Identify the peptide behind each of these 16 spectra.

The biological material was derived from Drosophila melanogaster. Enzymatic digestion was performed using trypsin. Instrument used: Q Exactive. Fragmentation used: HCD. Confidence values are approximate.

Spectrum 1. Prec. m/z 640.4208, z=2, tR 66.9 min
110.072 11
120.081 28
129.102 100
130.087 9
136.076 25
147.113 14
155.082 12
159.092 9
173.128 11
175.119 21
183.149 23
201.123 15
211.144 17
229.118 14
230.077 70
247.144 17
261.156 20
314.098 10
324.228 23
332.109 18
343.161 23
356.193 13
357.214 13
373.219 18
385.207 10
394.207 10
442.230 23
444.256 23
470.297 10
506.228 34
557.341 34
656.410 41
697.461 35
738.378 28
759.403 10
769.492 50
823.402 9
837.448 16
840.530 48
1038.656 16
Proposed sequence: IKDLLPILINK (probable, 90%)
PTMs: none
Molecular formula: C61H110N14O15
Measured neutral mass: 1278.827 Da
What each peak is:
147.11,y1+
261.16,y2+
697.46,y6+
1038.66,y9+
357.21,b3+
470.30,b4+
129.10,y1-H2O+
130.09,y1-NH3+

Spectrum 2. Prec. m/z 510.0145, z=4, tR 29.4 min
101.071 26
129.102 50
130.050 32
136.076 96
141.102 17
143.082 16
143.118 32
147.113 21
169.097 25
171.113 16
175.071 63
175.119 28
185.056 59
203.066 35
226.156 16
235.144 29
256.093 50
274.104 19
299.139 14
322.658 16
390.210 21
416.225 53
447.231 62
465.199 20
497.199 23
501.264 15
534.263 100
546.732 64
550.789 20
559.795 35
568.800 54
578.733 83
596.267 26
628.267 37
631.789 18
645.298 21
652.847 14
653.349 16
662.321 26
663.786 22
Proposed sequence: KPPKPTDSPSTPAAQSGGTGR (probable, 90%)
PTMs: none
Molecular formula: C85H141N27O31
Measured neutral mass: 2036.029 Da
What each peak is:
175.12,y1+
390.21,y4+
447.23,y5+
534.26,y6+
662.32,y7+
226.16,b2+
568.80,b11++
652.85,b13++
645.30,y7-NH3+
322.66,y7-H2O++
559.80,b11-H2O++
101.07,imm(Q)
653.35,b13++ isotope

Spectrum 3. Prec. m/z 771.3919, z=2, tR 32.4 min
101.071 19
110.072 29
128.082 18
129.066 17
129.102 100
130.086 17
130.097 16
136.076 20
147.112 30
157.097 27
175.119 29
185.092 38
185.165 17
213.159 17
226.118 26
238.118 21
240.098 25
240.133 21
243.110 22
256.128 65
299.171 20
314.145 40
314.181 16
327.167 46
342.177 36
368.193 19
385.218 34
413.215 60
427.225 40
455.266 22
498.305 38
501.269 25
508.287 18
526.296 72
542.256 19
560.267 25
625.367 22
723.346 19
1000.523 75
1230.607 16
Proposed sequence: SPAASQPQLQQQMK (probable, 90%)
PTMs: none
Molecular formula: C64H108N20O22S
Measured neutral mass: 1540.769 Da
What each peak is:
147.11,y1+
1000.52,y8+
185.09,b2+
256.13,b3+
327.17,b4+
542.26,b6+
129.10,y1-H2O+
130.09,y1-NH3+
238.12,b3-H2O+
157.10,a2+
299.17,a4+
240.13,internal-PAA
101.07,imm(Q)

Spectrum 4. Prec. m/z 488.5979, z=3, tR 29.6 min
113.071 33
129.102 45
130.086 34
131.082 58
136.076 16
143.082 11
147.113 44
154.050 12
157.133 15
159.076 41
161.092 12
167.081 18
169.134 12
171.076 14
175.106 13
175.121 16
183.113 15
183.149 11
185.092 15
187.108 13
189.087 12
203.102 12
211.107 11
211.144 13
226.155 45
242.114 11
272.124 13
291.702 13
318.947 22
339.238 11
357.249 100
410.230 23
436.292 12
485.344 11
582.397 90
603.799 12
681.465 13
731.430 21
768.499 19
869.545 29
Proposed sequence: ASTTSM(+15.99)TSVPKPLK (confident, 99%)
PTMs: oxidation on M6
Molecular formula: C62H110N16O22S
Measured neutral mass: 1462.772 Da
What each peak is:
147.11,y1+
357.25,y3+
485.34,y4+
582.40,y5+
291.70,y5++
681.47,y6+
768.50,y7+
869.55,y8+
159.08,b2+
129.10,y1-H2O+
130.09,y1-NH3+
339.24,y3-H2O+
242.11,b3-H2O+
131.08,a2+
161.09,internal-ST-CO
171.08,internal-ST-H2O
175.11,internal-TT-CO
183.15,internal-PL-CO
185.09,internal-TT-H2O
187.11,internal-SV
189.09,internal-ST
203.10,internal-TT
211.14,internal-PL
226.16,internal-PK
436.29,internal-PKPL

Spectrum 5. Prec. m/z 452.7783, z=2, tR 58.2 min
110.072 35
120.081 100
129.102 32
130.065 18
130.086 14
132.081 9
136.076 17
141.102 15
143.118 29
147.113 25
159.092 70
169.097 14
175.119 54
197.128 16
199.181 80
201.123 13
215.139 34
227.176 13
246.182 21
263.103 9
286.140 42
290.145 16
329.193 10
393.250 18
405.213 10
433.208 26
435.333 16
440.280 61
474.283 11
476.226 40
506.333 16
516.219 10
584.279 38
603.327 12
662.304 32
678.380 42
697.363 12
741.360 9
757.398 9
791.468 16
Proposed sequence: IIGDIFVK (confident, 99%)
PTMs: none
Molecular formula: C44H73N9O11
Measured neutral mass: 903.542 Da
What each peak is:
147.11,y1+
246.18,y2+
393.25,y3+
506.33,y4+
678.38,y6+
791.47,y7+
227.18,b2+
129.10,y1-H2O+
130.09,y1-NH3+
199.18,a2+
286.14,internal-IGD
433.21,internal-GDIF
120.08,imm(F)

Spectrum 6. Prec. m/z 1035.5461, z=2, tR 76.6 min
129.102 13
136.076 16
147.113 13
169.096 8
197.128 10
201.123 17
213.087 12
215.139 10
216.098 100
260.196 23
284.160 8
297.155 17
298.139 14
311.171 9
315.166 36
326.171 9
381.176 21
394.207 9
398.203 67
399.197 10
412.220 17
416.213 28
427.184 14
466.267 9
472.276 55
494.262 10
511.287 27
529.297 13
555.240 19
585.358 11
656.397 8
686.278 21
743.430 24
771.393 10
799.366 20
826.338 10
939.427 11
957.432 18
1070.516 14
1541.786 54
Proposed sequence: TNVTLPAEEQMISALPDIK (confident, 99%)
PTMs: none
Molecular formula: C90H152N22O31S
Measured neutral mass: 2069.078 Da
What each peak is:
147.11,y1+
260.20,y2+
472.28,y4+
585.36,y5+
656.40,y6+
743.43,y7+
1541.79,y14+
771.39,y14++
216.10,b2+
315.17,b3+
416.21,b4+
529.30,b5+
129.10,y1-H2O+
297.16,b3-H2O+
298.14,b3-NH3+
398.20,b4-H2O+
511.29,b5-H2O+
169.10,internal-PA
197.13,internal-TL-H2O
201.12,internal-VT
213.09,internal-PD
215.14,internal-TL
326.17,internal-LPD
427.18,internal-PAEE
555.24,internal-PAEEQ
686.28,internal-PAEEQM

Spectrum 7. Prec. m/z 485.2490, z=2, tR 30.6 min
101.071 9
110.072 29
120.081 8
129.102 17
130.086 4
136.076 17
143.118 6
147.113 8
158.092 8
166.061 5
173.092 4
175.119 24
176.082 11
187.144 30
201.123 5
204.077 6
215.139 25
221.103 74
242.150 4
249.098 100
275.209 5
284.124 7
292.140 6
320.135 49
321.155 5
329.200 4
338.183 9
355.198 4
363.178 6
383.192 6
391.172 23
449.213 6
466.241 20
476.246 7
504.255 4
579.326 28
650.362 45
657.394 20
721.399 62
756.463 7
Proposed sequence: (-17.03)-QHAALQYR (confident, 99%)
PTMs: cyclisation to pyroglutamate on the N-terminus
Molecular formula: C43H64N14O12
Measured neutral mass: 968.483 Da
What each peak is:
175.12,y1+
338.18,y2+
466.24,y3+
579.33,y4+
650.36,y5+
721.40,y6+
249.10,b2+
320.14,b3+
391.17,b4+
504.26,b5+
158.09,y1-NH3+
321.16,y2-NH3+
449.21,y3-NH3+
221.10,a2+
292.14,a3+
363.18,a4+
476.25,prec-H2O++
242.15,internal-LQ
101.07,imm(Q)
110.07,imm(H)
136.08,imm(Y)

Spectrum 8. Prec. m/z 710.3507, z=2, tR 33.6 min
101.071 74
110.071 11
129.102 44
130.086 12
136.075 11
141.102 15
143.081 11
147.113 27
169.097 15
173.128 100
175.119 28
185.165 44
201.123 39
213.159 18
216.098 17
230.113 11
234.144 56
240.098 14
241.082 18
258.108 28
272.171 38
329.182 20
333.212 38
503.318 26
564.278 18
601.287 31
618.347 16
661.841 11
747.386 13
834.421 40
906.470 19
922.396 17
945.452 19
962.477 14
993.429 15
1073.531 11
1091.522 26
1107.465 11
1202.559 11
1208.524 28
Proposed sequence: SLQEQSEDGIVSK (confident, 99%)
PTMs: none
Molecular formula: C58H98N16O25
Measured neutral mass: 1418.687 Da
What each peak is:
147.11,y1+
234.14,y2+
333.21,y3+
503.32,y5+
618.35,y6+
747.39,y7+
834.42,y8+
962.48,y9+
1091.52,y10+
201.12,b2+
329.18,b3+
129.10,y1-H2O+
130.09,y1-NH3+
945.45,y9-NH3+
1202.56,y11-NH3+
601.29,y11-H2O++
173.13,a2+
185.17,internal-IV-CO
213.16,internal-IV
216.10,internal-QS
230.11,internal-QE-CO
240.10,internal-QE-H2O
258.11,internal-QE
101.07,imm(Q)

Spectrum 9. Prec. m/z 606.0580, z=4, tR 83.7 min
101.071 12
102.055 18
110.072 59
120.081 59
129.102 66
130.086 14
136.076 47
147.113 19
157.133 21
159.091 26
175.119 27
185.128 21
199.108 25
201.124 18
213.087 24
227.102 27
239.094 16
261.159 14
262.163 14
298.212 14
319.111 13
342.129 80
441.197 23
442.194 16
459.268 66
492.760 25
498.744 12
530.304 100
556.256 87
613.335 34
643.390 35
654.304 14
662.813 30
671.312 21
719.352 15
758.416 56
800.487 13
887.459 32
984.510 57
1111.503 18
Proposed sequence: HKFEEPDLDVNLPEDIAGNLR (confident, 99%)
PTMs: none
Molecular formula: C106H165N29O36
Measured neutral mass: 2420.203 Da
What each peak is:
175.12,y1+
459.27,y4+
530.30,y5+
643.39,y6+
758.42,y7+
887.46,y8+
984.51,y9+
492.76,y9++
671.31,b5+
498.74,b8++
1111.50,b9+
556.26,b9++
662.81,b11++
719.35,b12++
654.30,b11-NH3++
157.13,internal-IA-CO
185.13,internal-IA
199.11,internal-EP-CO
213.09,internal-PD
227.10,internal-EP
342.13,internal-EPD
441.20,internal-PDLD
102.06,imm(E)
110.07,imm(H)
120.08,imm(F)

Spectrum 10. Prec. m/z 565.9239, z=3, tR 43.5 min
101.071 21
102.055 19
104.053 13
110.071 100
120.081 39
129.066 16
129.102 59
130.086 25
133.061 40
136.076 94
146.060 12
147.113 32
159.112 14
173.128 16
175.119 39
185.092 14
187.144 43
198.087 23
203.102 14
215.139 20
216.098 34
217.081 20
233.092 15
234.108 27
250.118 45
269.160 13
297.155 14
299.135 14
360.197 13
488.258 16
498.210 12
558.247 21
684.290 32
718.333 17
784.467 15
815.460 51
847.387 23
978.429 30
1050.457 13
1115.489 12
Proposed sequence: NYGFVHMETEQQGR (confident, 99%)
PTMs: none
Molecular formula: C72H106N22O24S
Measured neutral mass: 1694.750 Da
What each peak is:
175.12,y1+
360.20,y3+
488.26,y4+
847.39,y7+
1115.49,y9+
558.25,y9++
718.33,b6+
978.43,b8+
250.12,a2+
101.07,imm(Q)
102.06,imm(E)
104.05,imm(M)
110.07,imm(H)
120.08,imm(F)
136.08,imm(Y)

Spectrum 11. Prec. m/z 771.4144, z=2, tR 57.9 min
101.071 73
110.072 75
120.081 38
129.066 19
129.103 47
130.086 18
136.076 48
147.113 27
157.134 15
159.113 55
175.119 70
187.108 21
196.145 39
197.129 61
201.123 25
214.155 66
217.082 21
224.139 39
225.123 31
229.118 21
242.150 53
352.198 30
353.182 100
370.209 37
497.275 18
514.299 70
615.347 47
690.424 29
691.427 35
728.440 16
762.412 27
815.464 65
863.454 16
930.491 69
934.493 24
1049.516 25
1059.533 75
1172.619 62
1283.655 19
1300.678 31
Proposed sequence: QLQLEDSITPIER (confident, 99%)
PTMs: none
Molecular formula: C66H112N18O24
Measured neutral mass: 1540.814 Da
What each peak is:
175.12,y1+
514.30,y4+
615.35,y5+
815.46,y7+
930.49,y8+
1059.53,y9+
1172.62,y10+
1300.68,y11+
242.15,b2+
370.21,b3+
497.28,y4-NH3+
1283.66,y11-NH3+
224.14,b2-H2O+
225.12,b2-NH3+
352.20,b3-H2O+
353.18,b3-NH3+
101.07,a1+
214.16,a2+
762.41,prec-H2O++
201.12,internal-SI

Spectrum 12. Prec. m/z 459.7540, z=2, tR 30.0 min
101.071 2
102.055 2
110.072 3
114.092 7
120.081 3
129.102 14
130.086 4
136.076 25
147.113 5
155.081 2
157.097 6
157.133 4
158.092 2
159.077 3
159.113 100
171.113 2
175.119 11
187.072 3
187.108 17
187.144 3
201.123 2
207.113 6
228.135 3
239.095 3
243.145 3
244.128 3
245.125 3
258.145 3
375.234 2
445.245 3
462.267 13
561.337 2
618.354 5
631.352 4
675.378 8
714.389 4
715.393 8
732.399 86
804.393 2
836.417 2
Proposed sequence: SVGGGVSLSR (confident, 99%)
PTMs: none
Molecular formula: C37H67N13O14
Measured neutral mass: 917.493 Da
What each peak is:
175.12,y1+
375.23,y3+
462.27,y4+
561.34,y5+
618.35,y6+
675.38,y7+
732.40,y8+
187.11,b2+
244.13,b3+
158.09,y1-NH3+
245.13,y2-NH3+
445.25,y4-NH3+
714.39,y8-H2O+
159.11,a2+
129.10,internal-VG-CO
157.10,internal-VG
201.12,internal-SL

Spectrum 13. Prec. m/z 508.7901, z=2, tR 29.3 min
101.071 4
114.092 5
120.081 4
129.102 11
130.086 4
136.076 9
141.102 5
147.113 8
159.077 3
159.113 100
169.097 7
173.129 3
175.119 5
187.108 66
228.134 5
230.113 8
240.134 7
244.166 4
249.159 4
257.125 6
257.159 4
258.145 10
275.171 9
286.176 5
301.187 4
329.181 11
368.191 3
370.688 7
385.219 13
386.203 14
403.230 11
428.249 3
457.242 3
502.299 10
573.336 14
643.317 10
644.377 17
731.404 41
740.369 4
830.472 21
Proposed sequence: SVVSAAVQQK (confident, 99%)
PTMs: none
Molecular formula: C43H77N13O15
Measured neutral mass: 1015.566 Da
What each peak is:
147.11,y1+
275.17,y2+
403.23,y3+
502.30,y4+
573.34,y5+
644.38,y6+
731.40,y7+
830.47,y8+
187.11,b2+
286.18,b3+
129.10,y1-H2O+
130.09,y1-NH3+
257.16,y2-H2O+
258.15,y2-NH3+
385.22,y3-H2O+
386.20,y3-NH3+
169.10,b2-H2O+
159.11,a2+
159.08,internal-SA
228.13,internal-VQ
230.11,internal-SAA
257.13,internal-QQ
329.18,internal-VSAA
101.07,imm(Q)

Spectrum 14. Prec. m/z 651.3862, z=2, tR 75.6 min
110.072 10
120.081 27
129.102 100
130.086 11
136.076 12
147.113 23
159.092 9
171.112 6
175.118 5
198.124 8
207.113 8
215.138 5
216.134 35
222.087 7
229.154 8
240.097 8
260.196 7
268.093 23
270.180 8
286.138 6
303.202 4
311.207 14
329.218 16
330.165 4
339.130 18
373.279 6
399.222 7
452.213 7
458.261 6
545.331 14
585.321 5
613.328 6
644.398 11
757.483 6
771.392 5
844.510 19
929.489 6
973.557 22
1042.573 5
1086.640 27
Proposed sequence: SKLESLVGDLIK (confident, 99%)
PTMs: none
Molecular formula: C58H104N14O19
Measured neutral mass: 1300.758 Da
What each peak is:
147.11,y1+
260.20,y2+
373.28,y3+
545.33,y5+
644.40,y6+
757.48,y7+
844.51,y8+
973.56,y9+
1086.64,y10+
216.13,b2+
329.22,b3+
458.26,b4+
929.49,b9+
1042.57,b10+
129.10,y1-H2O+
130.09,y1-NH3+
198.12,b2-H2O+
311.21,b3-H2O+
399.22,b8-NH3++
270.18,internal-LVG
286.14,internal-GDL
330.17,internal-LES

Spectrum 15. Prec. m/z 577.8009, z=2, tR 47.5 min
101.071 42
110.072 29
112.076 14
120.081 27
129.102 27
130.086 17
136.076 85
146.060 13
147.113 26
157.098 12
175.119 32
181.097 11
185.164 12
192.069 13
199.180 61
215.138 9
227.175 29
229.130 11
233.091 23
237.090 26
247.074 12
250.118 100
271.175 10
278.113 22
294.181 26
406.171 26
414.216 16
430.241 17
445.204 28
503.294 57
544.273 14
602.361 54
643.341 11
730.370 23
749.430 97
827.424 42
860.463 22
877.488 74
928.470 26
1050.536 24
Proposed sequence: NYQFVSQIR (confident, 99%)
PTMs: none
Molecular formula: C52H79N15O15
Measured neutral mass: 1153.587 Da
What each peak is:
175.12,y1+
503.29,y4+
602.36,y5+
749.43,y6+
877.49,y7+
278.11,b2+
406.17,b3+
271.18,y2-NH3+
860.46,y7-NH3+
430.24,y7-H2O++
250.12,a2+
101.07,imm(Q)
120.08,imm(F)
136.08,imm(Y)

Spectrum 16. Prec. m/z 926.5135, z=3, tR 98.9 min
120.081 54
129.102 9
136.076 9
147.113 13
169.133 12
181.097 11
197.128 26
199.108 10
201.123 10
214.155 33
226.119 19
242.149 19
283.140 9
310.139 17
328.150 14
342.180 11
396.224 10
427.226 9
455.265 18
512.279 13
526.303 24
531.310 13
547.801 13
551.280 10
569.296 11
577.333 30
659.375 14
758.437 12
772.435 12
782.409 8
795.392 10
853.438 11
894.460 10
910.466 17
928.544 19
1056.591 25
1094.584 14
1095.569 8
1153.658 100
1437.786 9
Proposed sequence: QLPTEPPFIAFVGNLPQGLVQGDVIK (probable, 90%)
PTMs: none
Molecular formula: C130H205N31O36
Measured neutral mass: 2776.519 Da
What each peak is:
147.11,y1+
531.31,y5+
659.38,y6+
758.44,y7+
928.54,y9+
1056.59,y10+
1153.66,y11+
577.33,y11++
1437.79,y14+
242.15,b2+
569.30,b5+
910.47,b8+
1094.58,b10+
129.10,y1-H2O+
551.28,b5-H2O+
214.16,a2+
181.10,internal-PT-H2O
199.11,internal-PT
226.12,internal-PQ
283.14,internal-PQG
310.14,internal-PTE-H2O
328.15,internal-PTE
342.18,internal-PPF
396.22,internal-LPQG
455.27,internal-PPFI
526.30,internal-PPFIA
120.08,imm(F)